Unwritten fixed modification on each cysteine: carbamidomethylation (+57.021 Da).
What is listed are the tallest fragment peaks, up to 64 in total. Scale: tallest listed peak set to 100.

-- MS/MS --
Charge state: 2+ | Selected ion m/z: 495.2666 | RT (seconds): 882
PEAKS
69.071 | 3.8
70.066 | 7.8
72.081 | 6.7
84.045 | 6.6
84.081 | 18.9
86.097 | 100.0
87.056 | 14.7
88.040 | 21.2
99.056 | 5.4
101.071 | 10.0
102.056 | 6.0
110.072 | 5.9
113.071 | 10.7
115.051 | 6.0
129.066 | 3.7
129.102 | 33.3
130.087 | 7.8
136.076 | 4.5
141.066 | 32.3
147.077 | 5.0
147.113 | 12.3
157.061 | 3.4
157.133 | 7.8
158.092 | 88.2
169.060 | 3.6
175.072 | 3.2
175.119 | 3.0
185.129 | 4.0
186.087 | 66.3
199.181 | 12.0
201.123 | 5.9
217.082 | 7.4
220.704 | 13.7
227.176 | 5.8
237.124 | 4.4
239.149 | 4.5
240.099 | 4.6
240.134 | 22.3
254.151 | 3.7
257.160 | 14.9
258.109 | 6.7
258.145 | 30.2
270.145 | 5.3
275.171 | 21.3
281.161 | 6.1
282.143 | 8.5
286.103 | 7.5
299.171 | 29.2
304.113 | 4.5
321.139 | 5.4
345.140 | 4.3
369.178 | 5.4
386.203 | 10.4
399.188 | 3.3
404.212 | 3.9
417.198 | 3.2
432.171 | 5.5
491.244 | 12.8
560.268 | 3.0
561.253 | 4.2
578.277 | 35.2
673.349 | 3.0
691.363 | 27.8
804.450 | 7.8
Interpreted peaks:
imm E-H2O 84.045
imm K-NH3 84.081
imm L/I 86.097
a1+ 87.056
imm Q 101.071
imm E 102.056
y1-H2O+ 129.102
y1-NH3+ 130.087
int(SS-CO) 147.077
y1+ 147.113
int(SS-H2O) 157.061
int(AI-CO) 157.133
a2+ 158.092
b2-NH3+ 169.060
int(SS) 175.072
int(AI) 185.129
b2+ 186.087
int(II-CO) 199.181
int(IS) 201.123
int(SE) 217.082
int(II) 227.176
y4-H2O++ 237.124
int(EQ-H2O) 240.099
y2-H2O+ 257.160
int(EQ) 258.109
y2-NH3+ 258.145
y2+ 275.171
b3-H2O+ 281.161
b3-NH3+ 282.143
int(SSE-H2O) 286.103
b3+ 299.171
int(SSE) 304.113
int(SEQ) 345.140
y3-H2O+ 386.203
y3+ 404.212
int(ISSE) 417.198
int(SSEQ) 432.171
y4+ 491.244
y5-H2O+ 560.268
y5-NH3+ 561.253
y5+ 578.277
y6-H2O+ 673.349
y6+ 691.363
y7+ 804.450
Top hit: NAIISSEQK
Est. probability: 99%
Competing matches: n/a
Mods: none | Formula: C41H72N12O16 | Calculated monoisotopic mass: 988.5189 Da | Mass error: -0.3 ppm | Matched intensity: 80% | Organism: Plasmodium falciparum | Measured neutral mass: 988.519 Da | Order taken from the database: N1-A2

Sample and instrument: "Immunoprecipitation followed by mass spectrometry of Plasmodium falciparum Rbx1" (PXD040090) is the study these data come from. Derived from Plasmodium falciparum 3D7. Conditions of this sample: genotype: episomal PfRbx1-myc expression; treatment: Myc-Trap immunoprecipitation; extract: anti-Myc immunoprecipitate eluate. The protease here was trypsin. The spectra come from Q Exactive HF, and fragmentation was by HCD.